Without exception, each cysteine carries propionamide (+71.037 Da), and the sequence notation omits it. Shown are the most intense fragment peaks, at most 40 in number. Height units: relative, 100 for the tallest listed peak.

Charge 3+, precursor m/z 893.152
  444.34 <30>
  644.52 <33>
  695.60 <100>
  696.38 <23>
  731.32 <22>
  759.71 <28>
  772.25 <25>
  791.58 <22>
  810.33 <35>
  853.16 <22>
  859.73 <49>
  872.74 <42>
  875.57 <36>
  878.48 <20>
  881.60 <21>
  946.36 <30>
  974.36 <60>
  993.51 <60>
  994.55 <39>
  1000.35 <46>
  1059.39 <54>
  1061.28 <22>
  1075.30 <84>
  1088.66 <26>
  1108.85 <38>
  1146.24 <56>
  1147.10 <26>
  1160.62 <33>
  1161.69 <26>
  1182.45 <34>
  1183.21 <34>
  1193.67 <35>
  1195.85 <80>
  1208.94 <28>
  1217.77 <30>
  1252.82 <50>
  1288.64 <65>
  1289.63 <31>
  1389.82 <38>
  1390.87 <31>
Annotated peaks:
444.34 y4+
644.52 y6+
791.58 y7+
878.48 y8+
993.51 y9+
1193.67 y11+
1389.82 y13+
695.60 y13++
759.71 y15++
810.33 y16++
859.73 y17++
974.36 y19++
1075.30 y21++
1182.45 y23++
731.32 b7+
1160.62 b11+
1217.77 b12+
1288.64 b13+
1061.28 b21++
1146.24 b23++
1195.85 b24++
1088.66 y10-H2O+
994.55 y9+ 13C
1161.69 b11+ 13C
1289.63 b13+ 13C
1390.87 y13+ 13C
Candidate: NTVTITTTQVTGAPVSIDSFSLGVIR
Estimated probability: 99%
PTMs: none
Molecular formula: C117H197N31O40
Calculated mass: 2676.4334 Da
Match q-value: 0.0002
Neutral mass: 2676.434 Da

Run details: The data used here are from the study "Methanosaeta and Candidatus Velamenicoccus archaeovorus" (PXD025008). Conditions of this sample: run type: fraction series; organism: Methanosaeta and Candidatus Velamenicoccus archaeovorus (enrichment culture); material: cells; medium: methanogenic medium with limonene as carbon source; extract: 10 000 S pellet (10kS cells); fraction: gel slice 02. Protease used: trypsin. Measured on LTQ Orbitrap Velos (CID). Fragments were measured at unit resolution, so match them within 0.5 m/z.